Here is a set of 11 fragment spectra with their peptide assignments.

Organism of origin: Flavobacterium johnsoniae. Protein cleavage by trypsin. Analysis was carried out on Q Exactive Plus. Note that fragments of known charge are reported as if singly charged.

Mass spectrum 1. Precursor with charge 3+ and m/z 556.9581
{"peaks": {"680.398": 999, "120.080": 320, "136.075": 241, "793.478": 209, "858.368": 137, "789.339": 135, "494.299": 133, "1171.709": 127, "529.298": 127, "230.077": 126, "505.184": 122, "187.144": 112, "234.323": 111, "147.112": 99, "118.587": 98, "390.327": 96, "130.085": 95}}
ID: DNNFGSQLLSVSFIK
Match probability: 90%
Calculated monoisotopic mass: 1667.8519 Da | Source protein: Amidohydrolase peptidase family M20D (Fjoh_4603, A5FB23) | Order not fixed by the main ion series: D1-N2, N3-L8, S10-V11, S12-I14
Assigned peaks: immonium F 120.080, y(1)-NH3+ 130.085, y(1)+ 147.112, b(2)+ 230.077, y(4)+ 494.299, y(6)+ 680.398, y(7)+ 793.478, b(8)-H2O+ 858.368

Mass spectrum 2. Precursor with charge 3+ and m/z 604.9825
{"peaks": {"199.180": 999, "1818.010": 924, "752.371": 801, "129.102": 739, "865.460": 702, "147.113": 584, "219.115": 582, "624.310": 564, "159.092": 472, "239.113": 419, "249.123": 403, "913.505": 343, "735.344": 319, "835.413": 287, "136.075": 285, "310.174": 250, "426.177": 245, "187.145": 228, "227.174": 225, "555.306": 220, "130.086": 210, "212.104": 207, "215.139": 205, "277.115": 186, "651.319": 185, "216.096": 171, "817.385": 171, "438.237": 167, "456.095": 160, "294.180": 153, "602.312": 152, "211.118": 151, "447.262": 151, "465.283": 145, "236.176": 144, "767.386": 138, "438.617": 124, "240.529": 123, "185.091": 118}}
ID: M[+15.9949]VFKEPSLLQWQYK
Match probability: 99%
Calculated monoisotopic mass: 1811.9280 Da | Source protein: Outer membrane lipoprotein carrier protein (SAMN05444388_101862, A0A1M5HHD4) | Order not fixed by the main ion series: M1-E5, P6-S7
Assigned peaks: y(1)-H2O+ 129.102, y(1)-NH3+ 130.086, immonium Y 136.075, y(1)+ 147.113, immonium W 159.092, int PS 185.091, int LL-CO 199.180, a(2)+ 219.115, int LL 227.174, y(2)+ 310.174, y(3)+ 438.237, y(4)+ 624.310, b(5)+ 651.319, y(5)-NH3+ 735.344, y(5)+ 752.371, b(7)-H2O+ 817.385, b(7)+ 835.413, y(6)+ 865.460

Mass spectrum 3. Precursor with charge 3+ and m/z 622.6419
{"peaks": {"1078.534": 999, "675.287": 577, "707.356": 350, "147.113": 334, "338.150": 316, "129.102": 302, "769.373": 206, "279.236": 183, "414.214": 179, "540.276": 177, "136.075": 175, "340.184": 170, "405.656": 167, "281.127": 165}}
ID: HYLM[+15.9949]NIPTNDIDLYK
Match probability: 90%
Calculated monoisotopic mass: 1864.9029 Da | Order not fixed by the main ion series: H1-L3, P7-Y14
Assigned peaks: y(1)-H2O+ 129.102, immonium Y 136.075, y(1)+ 147.113, b(4)++ 281.127, b(5)++ 338.150, b(3)+ 414.214, b(5)+ 675.287, y(9)+ 1078.534

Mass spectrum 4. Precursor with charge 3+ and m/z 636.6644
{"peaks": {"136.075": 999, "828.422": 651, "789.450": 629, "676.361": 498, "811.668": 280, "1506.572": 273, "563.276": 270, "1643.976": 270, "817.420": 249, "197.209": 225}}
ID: KINQNTEYQILTSNNK
Match probability: 90%
Calculated monoisotopic mass: 1906.9749 Da | Source protein: Glutamyl-tRNA synthetase (Fjoh_1005, A5FL88) | Order not fixed by the main ion series: K1-E7, Y8-Q9, T12-K16
Assigned peaks: immonium Y 136.075, y(5)+ 563.276, y(6)+ 676.361, y(7)+ 789.450, b(7)+ 828.422

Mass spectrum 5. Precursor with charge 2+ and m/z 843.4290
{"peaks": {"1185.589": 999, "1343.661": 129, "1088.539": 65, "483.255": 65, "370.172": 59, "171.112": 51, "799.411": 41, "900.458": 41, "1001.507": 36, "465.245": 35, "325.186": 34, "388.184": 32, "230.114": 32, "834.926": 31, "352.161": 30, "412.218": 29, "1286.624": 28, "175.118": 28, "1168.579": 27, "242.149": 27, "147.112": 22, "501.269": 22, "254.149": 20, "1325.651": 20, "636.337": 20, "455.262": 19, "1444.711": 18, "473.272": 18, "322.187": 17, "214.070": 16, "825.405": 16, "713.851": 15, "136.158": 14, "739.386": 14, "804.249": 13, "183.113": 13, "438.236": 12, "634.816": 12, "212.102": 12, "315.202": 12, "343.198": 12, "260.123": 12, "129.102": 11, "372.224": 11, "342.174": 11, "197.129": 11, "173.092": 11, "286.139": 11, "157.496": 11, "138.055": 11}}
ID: IGATGTPSTTYSNLFR
Match probability: 99%
Calculated monoisotopic mass: 1684.8420 Da | Source protein: Cell wall anchor protein (SAMN05444388_104288, A0A1M5MSK1) | Order not fixed by the main ion series: I1-G2, Y11-L14
Assigned peaks: b(2)+ 171.112, int AT 173.092, y(1)+ 175.118, int GAT-H2O 212.102, int GAT 230.114, b(3)+ 242.149, int TGT 260.123, int TPS 286.139, a(4)+ 315.202, y(2)+ 322.187, b(4)-H2O+ 325.186, b(4)+ 343.198, a(6)+ 473.272, b(6)-H2O+ 483.255, b(6)+ 501.269, y(11)-H2O++ 634.816, y(13)-H2O++ 713.851, y(6)+ 799.411, precursor-NH3++ 834.926, y(7)+ 900.458, y(8)+ 1001.507, y(9)+ 1088.539, y(10)+ 1185.589, y(11)+ 1286.624, y(12)-H2O+ 1325.651, y(12)+ 1343.661, y(13)+ 1444.711

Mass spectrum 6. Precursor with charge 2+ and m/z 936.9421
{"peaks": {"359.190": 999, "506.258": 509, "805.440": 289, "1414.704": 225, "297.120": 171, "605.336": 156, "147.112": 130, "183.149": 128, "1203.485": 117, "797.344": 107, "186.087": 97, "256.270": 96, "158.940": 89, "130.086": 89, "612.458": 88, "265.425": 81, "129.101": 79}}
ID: EGQGSGFQNYSIVFPDK
Match probability: 90%
Calculated monoisotopic mass: 1871.8690 Da | Source protein: CubicO group peptidase, beta-lactamase class C family (SAMN05444388_11289, A0A1M5TYA2) | Order not fixed by the main ion series: E1-S5, G6-Y10, S11-V13, P15-D16
Assigned peaks: y(1)-H2O+ 129.101, y(1)-NH3+ 130.086, y(1)+ 147.112, int GQ 186.087, b(3)-H2O+ 297.120, y(3)+ 359.190, y(4)+ 506.258, y(7)+ 805.440, y(12)+ 1414.704

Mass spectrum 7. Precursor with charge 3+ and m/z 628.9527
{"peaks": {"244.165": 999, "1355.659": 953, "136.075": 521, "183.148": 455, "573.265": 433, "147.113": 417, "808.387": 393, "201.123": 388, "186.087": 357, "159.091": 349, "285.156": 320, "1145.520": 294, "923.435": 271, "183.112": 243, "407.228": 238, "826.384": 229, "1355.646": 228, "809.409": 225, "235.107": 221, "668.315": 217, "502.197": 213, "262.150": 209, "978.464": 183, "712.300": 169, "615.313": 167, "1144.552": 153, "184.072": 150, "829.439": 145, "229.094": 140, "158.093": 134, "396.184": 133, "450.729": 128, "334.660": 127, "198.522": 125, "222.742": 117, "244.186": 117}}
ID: NNSEGVELSM[+15.9949]SQWYPK
Match probability: 90%
Calculated monoisotopic mass: 1883.8360 Da | Order not fixed by the main ion series: S3-G5, V6-M10, S11-W13
Assigned peaks: immonium Y 136.075, y(1)+ 147.113, immonium W 159.091, b(2)+ 229.094, y(2)+ 244.165, y(6)-NH3++ 396.184, y(3)+ 407.228, b(5)+ 502.197, b(7)-H2O+ 712.300, y(6)+ 808.387, y(8)-CH4SO+ 978.464

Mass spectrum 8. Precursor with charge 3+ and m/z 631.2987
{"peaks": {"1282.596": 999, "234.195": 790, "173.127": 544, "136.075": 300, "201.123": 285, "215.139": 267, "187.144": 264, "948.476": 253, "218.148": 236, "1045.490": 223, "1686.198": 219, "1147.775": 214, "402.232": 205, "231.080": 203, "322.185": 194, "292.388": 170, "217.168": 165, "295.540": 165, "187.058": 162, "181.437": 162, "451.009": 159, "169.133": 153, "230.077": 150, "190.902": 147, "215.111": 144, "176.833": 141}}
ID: LTM[+15.9949]TFPM[+15.9949]KYEDTPSAK
Match probability: 90%
Calculated monoisotopic mass: 1890.8743 Da | Source protein: Beta-glucosidase (SAMN05444388_104193, A0A1M5MJ24) | Order not fixed by the main ion series: L1-T2, M3-F5, P6-T12, P13-S14, A15-K16
Assigned peaks: immonium Y 136.075, a(2)+ 187.144, y(2)-NH3+ 201.123, b(2)+ 215.139, y(2)+ 218.148, y(4)+ 402.232, y(11)+ 1282.596

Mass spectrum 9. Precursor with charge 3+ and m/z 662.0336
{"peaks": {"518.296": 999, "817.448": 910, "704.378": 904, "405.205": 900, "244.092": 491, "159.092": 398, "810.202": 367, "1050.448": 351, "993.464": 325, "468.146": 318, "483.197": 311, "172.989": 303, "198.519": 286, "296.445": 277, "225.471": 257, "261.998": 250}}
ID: TQNQLILNELLWLGNSK
Match probability: 90%
Calculated monoisotopic mass: 1983.0789 Da | Source protein: ThuA-like domain-containing protein (Fjoh_2624, A5FGM0) | Order not fixed by the main ion series: T1-L10, G14-K17
Assigned peaks: immonium W 159.092, int NE 244.092, y(4)+ 405.205, y(5)+ 518.296, y(6)+ 704.378, y(7)+ 817.448

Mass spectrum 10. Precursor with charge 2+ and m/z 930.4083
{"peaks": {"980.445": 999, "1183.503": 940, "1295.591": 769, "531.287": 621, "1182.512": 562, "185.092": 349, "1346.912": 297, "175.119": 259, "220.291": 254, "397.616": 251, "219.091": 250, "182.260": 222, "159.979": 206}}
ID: TTQSM[+15.9949]LSDGNYDGAIDR
Match probability: 90%
Calculated monoisotopic mass: 1858.8003 Da | Source protein: Lipoprotein (SAMN05444388_106112, A0A1M5PZC4) | Order not fixed by the main ion series: T1-M5, S7-D8, G9-D12, G13-D16
Assigned peaks: y(1)+ 175.119, b(2)-H2O+ 185.092, y(5)+ 531.287, y(9)+ 980.445, y(11)+ 1182.512, y(12)+ 1295.591

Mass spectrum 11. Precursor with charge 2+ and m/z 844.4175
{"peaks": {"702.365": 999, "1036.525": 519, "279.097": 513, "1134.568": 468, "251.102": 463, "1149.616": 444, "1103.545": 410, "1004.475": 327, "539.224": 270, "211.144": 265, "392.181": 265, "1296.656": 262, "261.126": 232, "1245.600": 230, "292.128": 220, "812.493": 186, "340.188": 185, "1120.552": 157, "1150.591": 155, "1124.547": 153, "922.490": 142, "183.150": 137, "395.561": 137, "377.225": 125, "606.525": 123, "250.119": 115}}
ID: DYLM[+15.9949]LNDFEVTLAK
Match probability: 90%
Calculated monoisotopic mass: 1686.8175 Da | Order not fixed by the main ion series: D1-Y2, D7-K14
Assigned peaks: a(2)+ 251.102, b(2)+ 279.097, b(3)+ 392.181, b(4)+ 539.224, y(8)+ 922.490, y(9)+ 1036.525, y(10)+ 1149.616, y(11)+ 1296.656